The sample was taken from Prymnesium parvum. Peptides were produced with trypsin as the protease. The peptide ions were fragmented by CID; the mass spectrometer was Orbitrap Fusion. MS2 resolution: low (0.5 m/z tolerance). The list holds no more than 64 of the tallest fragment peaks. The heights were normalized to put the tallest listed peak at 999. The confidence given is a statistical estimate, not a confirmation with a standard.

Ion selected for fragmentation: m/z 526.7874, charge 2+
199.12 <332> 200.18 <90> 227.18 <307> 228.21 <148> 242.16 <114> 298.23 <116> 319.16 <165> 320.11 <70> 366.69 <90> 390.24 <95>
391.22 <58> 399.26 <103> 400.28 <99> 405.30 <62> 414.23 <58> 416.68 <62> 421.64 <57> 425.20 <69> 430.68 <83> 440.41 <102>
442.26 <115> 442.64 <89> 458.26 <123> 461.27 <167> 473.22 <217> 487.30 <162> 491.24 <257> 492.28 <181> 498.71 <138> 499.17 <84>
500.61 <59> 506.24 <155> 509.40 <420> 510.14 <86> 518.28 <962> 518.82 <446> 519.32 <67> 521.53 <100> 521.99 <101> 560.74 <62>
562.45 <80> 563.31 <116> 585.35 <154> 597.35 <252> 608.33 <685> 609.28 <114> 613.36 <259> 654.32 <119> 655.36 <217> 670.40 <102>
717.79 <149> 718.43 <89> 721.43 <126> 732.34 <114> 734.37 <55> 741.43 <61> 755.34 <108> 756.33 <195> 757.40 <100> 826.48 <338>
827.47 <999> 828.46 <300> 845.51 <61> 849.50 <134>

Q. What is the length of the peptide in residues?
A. The peptide has 10 residues.

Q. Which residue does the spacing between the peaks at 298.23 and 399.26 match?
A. The gap comes to 101.03. The residue that fits is threonine (T), residue mass 101.05.

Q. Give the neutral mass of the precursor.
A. 1051.560 Da = 2 × (m/z − 1.00728).

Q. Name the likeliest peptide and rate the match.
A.
  LLATYTAGSR (almost certain)

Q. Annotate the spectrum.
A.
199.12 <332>[a2+] 200.18 <90>[?] 227.18 <307>[b2+] 228.21 <148>[?] 242.16 <114>[?] 298.23 <116>[b3+] 319.16 <165>[y3+] 320.11 <70>[?] 366.69 <90>[?] 390.24 <95>[y4+]
391.22 <58>[?] 399.26 <103>[b4+] 400.28 <99>[?] 405.30 <62>[?] 414.23 <58>[?] 416.68 <62>[?] 421.64 <57>[?] 425.20 <69>[?] 430.68 <83>[?] 440.41 <102>[?]
442.26 <115>[?] 442.64 <89>[?] 458.26 <123>[?] 461.27 <167>[?] 473.22 <217>[y5-H2O+] 487.30 <162>[?] 491.24 <257>[y5+] 492.28 <181>[?] 498.71 <138>[?] 499.17 <84>[?]
500.61 <59>[?] 506.24 <155>[?] 509.40 <420>[?] 510.14 <86>[?] 518.28 <962>[?] 518.82 <446>[?] 519.32 <67>[?] 521.53 <100>[?] 521.99 <101>[?] 560.74 <62>[?]
562.45 <80>[b5+] 563.31 <116>[?] 585.35 <154>[?] 597.35 <252>[?] 608.33 <685>[?] 609.28 <114>[?] 613.36 <259>[?] 654.32 <119>[y6+] 655.36 <217>[?] 670.40 <102>[?]
717.79 <149>[?] 718.43 <89>[?] 721.43 <126>[?] 732.34 <114>[?] 734.37 <55>[b7+] 741.43 <61>[?] 755.34 <108>[y7+] 756.33 <195>[?] 757.40 <100>[?] 826.48 <338>[y8+]
827.47 <999>[?] 828.46 <300>[?] 845.51 <61>[?] 849.50 <134>[?]